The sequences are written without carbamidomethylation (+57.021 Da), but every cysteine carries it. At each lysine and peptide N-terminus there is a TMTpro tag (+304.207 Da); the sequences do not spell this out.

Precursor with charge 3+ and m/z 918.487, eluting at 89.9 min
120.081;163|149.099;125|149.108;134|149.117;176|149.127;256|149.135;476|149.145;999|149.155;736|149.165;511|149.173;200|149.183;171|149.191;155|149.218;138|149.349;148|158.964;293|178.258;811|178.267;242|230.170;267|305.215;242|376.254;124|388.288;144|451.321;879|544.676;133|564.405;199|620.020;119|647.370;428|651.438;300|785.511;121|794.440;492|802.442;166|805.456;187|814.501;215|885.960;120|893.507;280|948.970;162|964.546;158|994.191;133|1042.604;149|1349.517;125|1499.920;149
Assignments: 120.081 [immonium F], 305.215 [cleaved tag], 376.254 [b1], 451.321 [y1], 564.405 [y2], 647.370 [b4], 651.438 [y3], 794.440 [b5], 814.501 [y4], 893.507 [b6], 964.546 [b7], 1042.604 [y6]
Candidate sequences: {"ADGVFVASGSCLDQLDYSLK": "99%"}
PTMs: only the fixed ones
Explained intensity: 33%
Bond coverage: 10 of 19
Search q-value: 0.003
Taxon: Mus musculus

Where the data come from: This one is from Mus musculus. Sample details: material: heart. Protein cleavage by trypsin. Instrument used: Orbitrap Fusion Lumos. Fragmentation used: HCD.